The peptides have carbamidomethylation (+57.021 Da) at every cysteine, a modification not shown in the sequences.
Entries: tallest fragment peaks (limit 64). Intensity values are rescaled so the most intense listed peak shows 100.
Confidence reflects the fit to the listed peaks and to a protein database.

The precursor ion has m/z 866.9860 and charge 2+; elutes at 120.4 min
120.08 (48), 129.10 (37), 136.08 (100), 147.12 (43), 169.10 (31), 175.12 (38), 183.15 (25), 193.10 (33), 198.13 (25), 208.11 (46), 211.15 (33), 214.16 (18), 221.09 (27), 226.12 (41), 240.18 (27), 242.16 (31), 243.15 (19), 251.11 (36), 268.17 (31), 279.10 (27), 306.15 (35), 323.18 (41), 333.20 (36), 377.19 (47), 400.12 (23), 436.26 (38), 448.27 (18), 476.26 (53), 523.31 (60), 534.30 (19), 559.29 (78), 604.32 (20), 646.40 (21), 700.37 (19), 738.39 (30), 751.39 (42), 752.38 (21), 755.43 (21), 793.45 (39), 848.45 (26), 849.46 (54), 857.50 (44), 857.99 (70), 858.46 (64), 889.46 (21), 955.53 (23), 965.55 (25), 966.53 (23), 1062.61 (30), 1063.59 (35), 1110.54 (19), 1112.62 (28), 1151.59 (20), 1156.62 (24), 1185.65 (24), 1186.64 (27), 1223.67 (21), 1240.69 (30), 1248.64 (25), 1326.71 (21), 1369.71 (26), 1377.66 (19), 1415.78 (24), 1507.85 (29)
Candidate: QPPAVQFVPPLPEWK
Match confidence: very strong
Modified residues: none; Monoisotopic mass: 1731.9348 Da; Intensity explained: 42%; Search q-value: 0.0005; Protein match: Lysine-specific histone demethylase 1A (KDM1A, O60341); Residues: 633-647; Protein's organism: Homo sapiens; Observed mass: 1731.957 Da; Termini: one end was not made by the enzyme
Fragment ions: 120.08 [F immonium], 129.10 [y1-18], 147.12 [y1], 198.13 [a2], 208.11 [b2-18], 226.12 [b2], 268.17 [internal PAV], 306.15 [b3-17], 323.18 [b3], 333.20 [y2], 377.19 [b4-17], 476.26 [b5-17], 534.30 [internal PPLPE], 559.29 [y4], 604.32 [b6-17], 751.39 [b7-17], 849.46 [b8-18], 857.99 [prec-18^2], 965.55 [y8], 1112.62 [y9], 1223.67 [y10-17], 1240.69 [y10], 1507.85 [y13]

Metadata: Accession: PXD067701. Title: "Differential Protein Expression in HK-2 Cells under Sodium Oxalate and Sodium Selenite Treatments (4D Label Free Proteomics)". The sample was obtained from Homo sapiens. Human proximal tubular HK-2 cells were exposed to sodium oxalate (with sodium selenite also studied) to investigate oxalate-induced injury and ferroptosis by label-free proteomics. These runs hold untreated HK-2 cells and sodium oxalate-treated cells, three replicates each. Conditions of this sample: strain: HK-2; material: cells. The proteins underwent trypsin digestion. Instrument = Q Exactive; fragmentation = HCD.